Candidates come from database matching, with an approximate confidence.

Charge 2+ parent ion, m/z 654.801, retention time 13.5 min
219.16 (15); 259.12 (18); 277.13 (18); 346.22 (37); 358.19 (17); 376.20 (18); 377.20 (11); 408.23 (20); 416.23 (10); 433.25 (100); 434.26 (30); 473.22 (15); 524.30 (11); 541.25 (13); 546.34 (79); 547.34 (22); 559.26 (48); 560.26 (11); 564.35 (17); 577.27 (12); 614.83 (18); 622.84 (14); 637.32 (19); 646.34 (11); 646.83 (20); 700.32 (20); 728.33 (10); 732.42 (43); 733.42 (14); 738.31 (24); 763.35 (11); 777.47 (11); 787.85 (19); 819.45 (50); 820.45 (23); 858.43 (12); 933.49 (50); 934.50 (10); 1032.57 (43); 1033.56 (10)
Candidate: EM(+15.99)VNSWISGNR [99%]
Modified residues: oxidation on M2
Chemical formula: C54H85N17O19S
Theoretical neutral mass: 1307.5928 Da
Matched intensity: 72%
Source protein: Vacuolar serine-type carboxypeptidase ATG42 (ATG42, P38109)
Neutral mass: 1307.587 Da
Residues whose order the peaks leave open: E1-M2, G9-R11
Marked peaks: 433.25 is y4, 546.34 is y5, 819.45 is y7, 933.49 is y8, 559.26 is b5-H2O, 1032.57 is y9, 732.42 is y6, 346.22 is y3, 434.26 is y4 iso1, 820.45 is y7 iso1, 547.34 is y5 iso1, 376.20 is b3, 259.12 is b2-H2O, 277.13 is b2, 358.19 is b3-H2O, 473.22 is b4-NH3, 733.42 is y6 iso1, 858.43 is b7-H2O, 577.27 is b5, 763.35 is b6, 934.50 is y8 iso1, 416.23 is y4-NH3, 1033.56 is y9 iso1

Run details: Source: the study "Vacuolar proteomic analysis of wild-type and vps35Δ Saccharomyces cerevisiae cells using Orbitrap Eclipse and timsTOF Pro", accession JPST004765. Organism(s): Saccharomyces cerevisiae. Experimental condition: strain: BY4741; material: isolated vacuoles; genotype: wild type; time: stationary phase. The digesting enzyme was trypsin. MS2 resolution: low (0.5 m/z tolerance).